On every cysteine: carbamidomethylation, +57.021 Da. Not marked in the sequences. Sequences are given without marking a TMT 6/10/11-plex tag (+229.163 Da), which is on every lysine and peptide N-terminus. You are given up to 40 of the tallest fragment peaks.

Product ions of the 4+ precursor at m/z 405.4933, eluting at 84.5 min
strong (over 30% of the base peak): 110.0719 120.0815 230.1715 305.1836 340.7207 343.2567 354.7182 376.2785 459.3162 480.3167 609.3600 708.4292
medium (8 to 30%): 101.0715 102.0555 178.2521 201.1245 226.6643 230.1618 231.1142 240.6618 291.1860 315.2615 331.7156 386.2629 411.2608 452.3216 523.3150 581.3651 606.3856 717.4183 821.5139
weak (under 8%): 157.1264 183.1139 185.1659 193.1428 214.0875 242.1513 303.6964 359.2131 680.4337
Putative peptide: IHEVLQFM[Oxidation]K
Certainty: 0.99
Could also be: none
Mods: oxidation on M8
Theoretical neutral mass: 1617.9318 Da
Precursor error: +7.6 ppm
Backbone bonds with an ion: 7 of 8
Residues whose order the peaks leave open: Q6-F7
Identified fragments: {"101.0715": "immonium Q", "102.0555": "immonium E", "110.0719": "immonium H", "120.0815": "immonium F", "230.1715": "cleaved tag", "240.6618": "b(2)^2", "242.1513": "int(LQ)", "305.1836": "b(3)^2", "315.2615": "a(1)", "343.2567": "b(1)", "354.7182": "b(4)^2", "376.2785": "y(1)", "411.2608": "b(5)^2", "452.3216": "a(2)", "459.3162": "y(2)-64", "480.3167": "b(2)", "523.3150": "y(2)", "581.3651": "a(3)", "606.3856": "y(3)-64", "609.3600": "b(3)", "680.4337": "a(4)", "708.4292": "b(4)", "821.5139": "b(5)"}

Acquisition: Taxon: Desulfitobacterium hafniense DCB-2. Experimental condition: strain: DCB-2; material: cells; extract: OFF-Gel peptide fraction; fraction: 09. The proteins were cleaved with trypsin. The instrument in this experiment was Orbitrap Fusion Lumos; ions were fragmented by HCD.